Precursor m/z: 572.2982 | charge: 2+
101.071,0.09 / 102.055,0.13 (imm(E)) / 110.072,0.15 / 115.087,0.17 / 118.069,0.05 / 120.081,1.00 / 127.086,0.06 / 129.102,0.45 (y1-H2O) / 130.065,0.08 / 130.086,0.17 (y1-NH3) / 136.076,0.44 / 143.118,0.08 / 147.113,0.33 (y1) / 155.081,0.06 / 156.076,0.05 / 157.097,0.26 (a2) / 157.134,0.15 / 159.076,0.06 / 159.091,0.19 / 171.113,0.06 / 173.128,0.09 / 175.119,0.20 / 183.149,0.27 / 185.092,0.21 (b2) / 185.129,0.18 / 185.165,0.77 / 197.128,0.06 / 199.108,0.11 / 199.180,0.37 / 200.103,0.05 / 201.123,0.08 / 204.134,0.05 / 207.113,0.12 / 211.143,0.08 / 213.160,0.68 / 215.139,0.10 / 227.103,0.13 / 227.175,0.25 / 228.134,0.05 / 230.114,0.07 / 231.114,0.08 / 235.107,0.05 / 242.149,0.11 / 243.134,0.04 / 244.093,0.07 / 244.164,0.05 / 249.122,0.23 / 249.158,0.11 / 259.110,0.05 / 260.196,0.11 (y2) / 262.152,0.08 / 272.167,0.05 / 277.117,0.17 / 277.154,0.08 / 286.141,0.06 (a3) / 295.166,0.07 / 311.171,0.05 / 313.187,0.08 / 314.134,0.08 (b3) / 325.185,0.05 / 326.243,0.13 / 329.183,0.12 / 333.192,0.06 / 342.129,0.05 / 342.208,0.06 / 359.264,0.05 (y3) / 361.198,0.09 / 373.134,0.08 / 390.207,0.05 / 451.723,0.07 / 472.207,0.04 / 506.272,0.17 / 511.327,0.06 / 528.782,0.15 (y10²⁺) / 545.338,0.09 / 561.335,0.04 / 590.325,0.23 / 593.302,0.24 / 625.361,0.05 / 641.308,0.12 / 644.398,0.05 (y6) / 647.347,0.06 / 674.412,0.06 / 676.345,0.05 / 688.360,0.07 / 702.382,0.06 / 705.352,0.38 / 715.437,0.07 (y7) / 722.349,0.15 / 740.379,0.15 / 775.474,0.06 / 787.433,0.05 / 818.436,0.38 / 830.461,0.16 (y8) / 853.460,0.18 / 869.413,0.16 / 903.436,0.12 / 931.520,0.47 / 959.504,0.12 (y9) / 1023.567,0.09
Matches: {"SPEDAVADVLK": "90%"}
Elemental formula: C49H82N12O19
Precursor error: -0.1 ppm
Explained intensity: 17%
Observed mass: 1142.582 Da
Probable second peptide in the scan: VIILDSIQSR, charge 2, m/z 572.34; its peaks: 175.119 [y1]; 213.160 [b2]; 262.152 [y2]; 326.243 [b3]; 390.207 [y3]; 590.325 [y5]; 705.352 [y6]; 818.436 [y7]; 931.520 [y8]

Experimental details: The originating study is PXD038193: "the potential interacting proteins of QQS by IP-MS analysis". The material is from Arabidopsis thaliana. The sample: material: anthers; time: flower stage 12-15; genotype: wild type; extract: anti-FLAG immunoprecipitation. Digestion protease: trypsin. Instrument and fragmentation method: LTQ, HCD.